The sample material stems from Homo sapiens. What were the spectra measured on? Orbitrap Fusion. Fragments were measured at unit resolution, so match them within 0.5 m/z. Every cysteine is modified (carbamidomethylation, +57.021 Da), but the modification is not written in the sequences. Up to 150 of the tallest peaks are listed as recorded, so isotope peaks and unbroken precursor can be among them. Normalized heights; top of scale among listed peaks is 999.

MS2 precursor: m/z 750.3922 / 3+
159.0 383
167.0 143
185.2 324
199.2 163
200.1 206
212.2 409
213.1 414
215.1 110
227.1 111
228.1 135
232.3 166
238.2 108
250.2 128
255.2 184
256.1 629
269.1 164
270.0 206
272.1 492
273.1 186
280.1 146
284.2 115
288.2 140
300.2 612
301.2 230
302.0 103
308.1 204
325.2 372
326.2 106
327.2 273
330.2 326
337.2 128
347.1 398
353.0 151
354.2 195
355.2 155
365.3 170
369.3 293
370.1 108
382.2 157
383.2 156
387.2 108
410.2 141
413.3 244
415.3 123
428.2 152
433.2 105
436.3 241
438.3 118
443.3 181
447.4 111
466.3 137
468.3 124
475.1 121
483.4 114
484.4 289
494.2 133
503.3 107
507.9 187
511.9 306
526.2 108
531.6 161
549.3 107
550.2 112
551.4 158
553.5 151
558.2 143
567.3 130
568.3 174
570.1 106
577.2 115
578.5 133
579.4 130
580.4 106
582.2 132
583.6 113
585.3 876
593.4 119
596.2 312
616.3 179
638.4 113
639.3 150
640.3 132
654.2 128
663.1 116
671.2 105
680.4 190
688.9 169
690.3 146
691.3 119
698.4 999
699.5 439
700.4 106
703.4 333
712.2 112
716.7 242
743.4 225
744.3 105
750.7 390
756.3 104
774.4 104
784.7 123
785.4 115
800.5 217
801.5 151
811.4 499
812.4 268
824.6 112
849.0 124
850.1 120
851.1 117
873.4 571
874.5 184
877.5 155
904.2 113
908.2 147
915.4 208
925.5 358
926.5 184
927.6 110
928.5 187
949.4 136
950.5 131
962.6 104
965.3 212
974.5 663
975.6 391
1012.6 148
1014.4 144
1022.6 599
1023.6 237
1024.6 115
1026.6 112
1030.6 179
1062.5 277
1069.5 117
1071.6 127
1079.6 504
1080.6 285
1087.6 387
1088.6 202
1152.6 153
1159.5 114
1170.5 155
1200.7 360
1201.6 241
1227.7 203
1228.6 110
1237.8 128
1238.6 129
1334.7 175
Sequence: K(+8)IWCFGPDGTGPNILTDITK(+8) - 99%
Mods: a heavy SILAC label on K1 and a heavy SILAC label on K20
Elemental formula: C89[13C]12H157N21[15N]4O30S
Calculated monoisotopic mass: 2248.1533 Da
Mass error: +0.7 ppm
Matched intensity: 28%
From protein: Elongation factor 2 (EEF2, P13639)
Protein positions: 648-667
Observed mass: 2248.155 Da
Order not shown by the fragments: K1-I2, F5-G6, P7-G9, T16-D17, T19-K20
Annotated peaks:
ion	m/z
y2	256.1
y3	369.3
y3^2	185.2
y5	585.3
y6	698.4
y7	811.4
y8	925.5
y9	1022.6
y9^2	511.9
y10	1079.6
b2	250.2
b3	436.3
b4	596.2
b6	800.5
b9	1069.5
b10	1170.5
y4-H2O	466.3
y5-H2O	567.3
y5-NH3 or a4	568.3
W immonium	159.0
y6 M+1	699.5
y7 M+1	812.4
y8 M+1	926.5
y9 M+1	1023.6
y10 M+1	1080.6